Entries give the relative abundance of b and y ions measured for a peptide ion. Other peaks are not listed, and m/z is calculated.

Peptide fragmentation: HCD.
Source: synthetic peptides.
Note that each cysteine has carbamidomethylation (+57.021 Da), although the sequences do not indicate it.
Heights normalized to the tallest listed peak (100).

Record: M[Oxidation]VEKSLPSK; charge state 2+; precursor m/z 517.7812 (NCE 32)
[
147.113 29.7 [y1]
234.145 22.9 [y2]
247.111 29.3 [b2]
331.198 100.0 [y3]
376.154 21.2 [b3]
394.729 10.4 [y7++]
444.282 14.3 [y4]
531.314 20.3 [y5]
591.281 8.3 [b5]
659.409 31.8 [y6]
704.365 28.9 [b6]
788.451 70.4 [y7]
887.520 12.0 [y8]
888.450 6.6 [b8]
]

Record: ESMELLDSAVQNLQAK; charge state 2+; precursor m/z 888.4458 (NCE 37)
[
147.113 51.9 [y1]
217.082 65.8 [b2]
218.150 45.4 [y2]
346.208 58.2 [y3]
348.122 79.9 [b3]
459.293 60.5 [y4]
477.165 47.4 [b4]
573.336 66.6 [y5]
590.249 12.1 [b5]
593.825 23.3 [y11++]
701.394 65.8 [y6]
800.462 30.8 [y7]
871.500 35.0 [y8]
958.532 58.3 [y9]
1073.559 78.4 [y10]
1186.643 100.0 [y11]
1299.727 36.6 [y12]
]

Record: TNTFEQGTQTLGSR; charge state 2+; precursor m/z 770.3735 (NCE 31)
[
175.119 10.8 [y1]
216.098 58.2 [b2]
262.151 5.4 [y2]
317.146 35.7 [b3]
319.172 30.7 [y3]
432.257 13.0 [y4]
533.304 23.7 [y5]
593.257 4.1 [b5]
661.363 17.9 [y6]
762.410 20.2 [y7]
819.432 99.7 [y8]
947.490 83.9 [y9]
1076.533 100.0 [y10]
1223.601 53.6 [y11]
1324.649 32.0 [y12]
]

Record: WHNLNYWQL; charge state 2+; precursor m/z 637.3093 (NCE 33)
[
132.102 19.4 [y1]
260.160 20.7 [y2]
324.146 37.1 [b2]
438.188 25.3 [b3]
665.315 27.3 [b5]
828.379 100.0 [b6]
1014.458 25.2 [b7]
]

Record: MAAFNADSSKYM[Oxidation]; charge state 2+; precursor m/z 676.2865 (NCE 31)
[
166.053 14.7 [y1]
203.085 75.7 [b2]
274.122 100.0 [b3]
329.117 20.3 [y2]
409.173 0.4 [y7++]
421.190 5.9 [b4]
457.212 15.7 [y3]
512.232 0.3 [b10++]
535.233 5.1 [b5]
539.729 4.4 [y9++]
544.244 16.9 [y4]
575.248 1.3 [y10++]
606.270 4.4 [b6]
610.766 0.6 [y11++]
631.276 30.0 [y5]
721.297 1.4 [b7]
746.303 42.5 [y6]
808.329 0.3 [b8]
817.340 33.8 [y7]
931.383 39.8 [y8]
1023.456 0.7 [b10]
1078.451 17.0 [y9]
1149.488 10.8 [y10]
1186.520 1.8 [b11]
1220.525 3.6 [y11]
]

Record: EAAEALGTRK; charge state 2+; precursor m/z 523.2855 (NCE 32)
[
147.113 46.1 [y1]
201.087 66.8 [b2]
272.124 39.9 [b3]
387.727 12.7 [y7++]
423.246 46.5 [y8++]
458.764 22.7 [y9++]
461.283 100.0 [y4]
472.204 10.4 [b5]
574.367 73.1 [y5]
645.404 92.8 [y6]
774.447 48.1 [y7]
845.484 47.6 [y8]
]

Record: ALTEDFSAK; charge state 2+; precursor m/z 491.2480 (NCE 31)
[
147.113 25.2 [y1]
185.128 38.2 [b2]
218.150 9.0 [y2]
286.176 2.6 [b3]
305.182 10.3 [y3]
399.187 9.1 [y7++]
452.250 16.6 [y4]
455.729 3.9 [y8++]
567.277 26.8 [y5]
696.320 27.1 [y6]
797.368 100.0 [y7]
910.452 4.0 [y8]
]

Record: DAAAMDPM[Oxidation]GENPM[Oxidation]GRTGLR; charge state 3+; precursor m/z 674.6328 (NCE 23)
[
187.071 25.1 [b2]
258.108 43.0 [b3]
329.146 35.8 [b4]
452.245 2.1 [y8++]
460.186 11.5 [b5]
509.267 2.8 [y9++]
575.213 10.8 [b6]
602.299 4.3 [y11++]
675.816 1.8 [y12++]
724.343 100.0 [y13++]
781.856 67.0 [y14++]
847.376 75.6 [y15++]
882.895 56.5 [y16++]
918.414 25.9 [y17++]
]

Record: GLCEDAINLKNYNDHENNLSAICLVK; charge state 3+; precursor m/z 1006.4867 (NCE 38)
[
147.113 97.2 [y1]
171.113 49.3 [b2]
246.181 74.1 [y2]
331.143 73.5 [b3]
359.265 38.8 [y3]
460.186 10.1 [b4]
519.296 100.0 [y4]
575.213 14.0 [b5]
632.380 24.2 [y5]
646.250 34.8 [b6]
703.417 24.8 [y6]
759.334 10.7 [b7]
790.449 34.6 [y7]
879.399 11.2 [b15++]
1131.619 19.4 [y10]
1397.721 13.7 [y12]
]